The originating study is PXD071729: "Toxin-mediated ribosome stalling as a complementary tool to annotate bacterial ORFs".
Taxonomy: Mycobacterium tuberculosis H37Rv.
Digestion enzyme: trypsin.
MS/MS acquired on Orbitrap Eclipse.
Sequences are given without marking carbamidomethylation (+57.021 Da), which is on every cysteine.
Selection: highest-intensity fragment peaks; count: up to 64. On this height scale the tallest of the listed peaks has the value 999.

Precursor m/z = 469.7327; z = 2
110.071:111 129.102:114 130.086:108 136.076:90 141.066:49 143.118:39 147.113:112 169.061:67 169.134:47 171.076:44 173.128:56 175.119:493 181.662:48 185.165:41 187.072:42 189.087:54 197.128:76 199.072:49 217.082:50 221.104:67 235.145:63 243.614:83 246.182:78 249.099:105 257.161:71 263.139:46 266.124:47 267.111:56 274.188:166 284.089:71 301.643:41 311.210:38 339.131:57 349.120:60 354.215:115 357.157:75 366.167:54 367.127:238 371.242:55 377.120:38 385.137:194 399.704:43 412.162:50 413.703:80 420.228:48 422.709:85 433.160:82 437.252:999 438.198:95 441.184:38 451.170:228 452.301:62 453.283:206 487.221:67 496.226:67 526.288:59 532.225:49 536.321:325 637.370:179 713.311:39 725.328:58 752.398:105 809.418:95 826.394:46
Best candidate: EGDTVYVR
P(correct): 99%
Modifications: none
Calculated mass: 937.4505 Da
Precursor mass error: +0.4 ppm
Intensity explained: 48%
Taxon: Mycobacterium tuberculosis
Order not fixed by the main ion series: none
Identified fragments: 136.08 (imm Y) | 169.06 (b2-18) | 175.12 (y1) | 187.07 (b2) | 189.09 (DT-28 internal) | 199.07 (DT-18 internal) | 217.08 (DT internal) | 235.15 (VY-28 internal) | 257.16 (y2-17) | 263.14 (VY internal) | 274.19 (y2) | 284.09 (b3-18) | 385.14 (b4-18) | 420.23 (y3-17) | 437.25 (y3) | 536.32 (y4) | 637.37 (y5) | 752.40 (y6) | 809.42 (y7)